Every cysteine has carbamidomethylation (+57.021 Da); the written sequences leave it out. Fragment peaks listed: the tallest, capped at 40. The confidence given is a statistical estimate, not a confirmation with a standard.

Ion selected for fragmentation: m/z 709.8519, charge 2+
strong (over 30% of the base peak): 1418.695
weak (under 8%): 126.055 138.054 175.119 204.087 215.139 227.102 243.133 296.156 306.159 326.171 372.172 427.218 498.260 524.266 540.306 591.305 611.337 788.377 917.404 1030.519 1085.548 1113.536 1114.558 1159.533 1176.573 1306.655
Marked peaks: {"175.119": "y1", "306.159": "y2", "591.305": "y4", "524.266": "y8++", "1176.573": "y9", "243.133": "b2", "372.172": "b3", "1113.536": "b9", "788.377": "y6-NH3", "917.404": "y7-NH3", "1030.519": "y8-NH3", "1159.533": "y9-NH3", "215.139": "a2", "1085.548": "a9", "1418.695": "precursor"}
Interpretation: LEELEVDREMR 0.99
Formula: C58H99N17O22S | Matched intensity: 85% | Precursor neutral mass: 1417.689 Da

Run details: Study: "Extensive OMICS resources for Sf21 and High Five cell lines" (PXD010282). The study's record names Spodoptera frugiperda and Trichoplusia ni. The sample: strain: High Five; material: cells; extract: tryptic peptides, high pH reversed-phase prefractionated; method: MaxQuant Andromeda peak list, HCD FTMS. Proteins were cut into peptides with trypsin. Fragments with a clear isotope pattern were recalculated as singly charged ions.